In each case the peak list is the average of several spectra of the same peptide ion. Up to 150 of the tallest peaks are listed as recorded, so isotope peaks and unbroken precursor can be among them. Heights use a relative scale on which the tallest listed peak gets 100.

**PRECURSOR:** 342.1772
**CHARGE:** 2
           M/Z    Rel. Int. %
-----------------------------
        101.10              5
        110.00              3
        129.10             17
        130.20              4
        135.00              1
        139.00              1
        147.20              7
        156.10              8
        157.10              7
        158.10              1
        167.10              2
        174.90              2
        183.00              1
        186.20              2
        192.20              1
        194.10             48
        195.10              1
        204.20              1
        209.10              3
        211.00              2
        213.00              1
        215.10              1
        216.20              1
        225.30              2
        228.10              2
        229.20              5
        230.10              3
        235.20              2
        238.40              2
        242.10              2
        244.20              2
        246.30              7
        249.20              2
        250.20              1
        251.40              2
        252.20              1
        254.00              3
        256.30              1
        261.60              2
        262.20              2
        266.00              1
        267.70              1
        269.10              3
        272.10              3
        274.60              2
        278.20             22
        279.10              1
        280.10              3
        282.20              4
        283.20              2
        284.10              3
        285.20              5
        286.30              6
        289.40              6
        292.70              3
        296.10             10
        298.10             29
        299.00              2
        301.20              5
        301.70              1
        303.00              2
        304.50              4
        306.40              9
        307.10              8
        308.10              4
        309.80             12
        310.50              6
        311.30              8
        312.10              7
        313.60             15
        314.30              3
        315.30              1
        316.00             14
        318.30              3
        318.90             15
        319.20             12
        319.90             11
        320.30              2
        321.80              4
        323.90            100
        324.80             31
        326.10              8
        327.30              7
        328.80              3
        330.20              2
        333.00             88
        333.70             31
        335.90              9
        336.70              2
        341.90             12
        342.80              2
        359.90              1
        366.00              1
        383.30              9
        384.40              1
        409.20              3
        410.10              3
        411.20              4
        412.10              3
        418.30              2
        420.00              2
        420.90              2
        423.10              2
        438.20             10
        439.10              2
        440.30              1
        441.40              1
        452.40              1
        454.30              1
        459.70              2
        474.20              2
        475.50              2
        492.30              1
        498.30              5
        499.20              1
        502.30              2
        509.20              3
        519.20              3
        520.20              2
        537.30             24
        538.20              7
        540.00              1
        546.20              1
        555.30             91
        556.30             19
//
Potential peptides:
1) GAGDHVK [99%]
Modifications: none | Elemental formula: C28H46N10O10 | Calculated monoisotopic mass: 682.3398 Da | Explained intensity: 36% | Bond coverage: 6 of 6 | Species: Schizosaccharomyces pombe | Residues the ladder does not order: none
Matched peaks:
* 555.30 = y5
* 333.00 = parent-H2O++
* 537.30 = b6
* 278.20 = y5++
* 556.30 = y5 13C
* 129.10 = b2
* 313.60 = y6++
* 438.20 = b5
* 383.30 = y3
* 246.30 = y2
* 147.20 = y1
* 301.20 = b4
* 101.10 = a2
* 498.30 = y4
* 229.20 = y2-NH3
* 110.00 = imm H
* 439.10 = b5 13C
* 384.40 = y3 13C
* 499.20 = y4 13C

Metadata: The sample originates from Schizosaccharomyces pombe. Fragmentation: CID. Fragment m/z values are accurate only to about 0.5.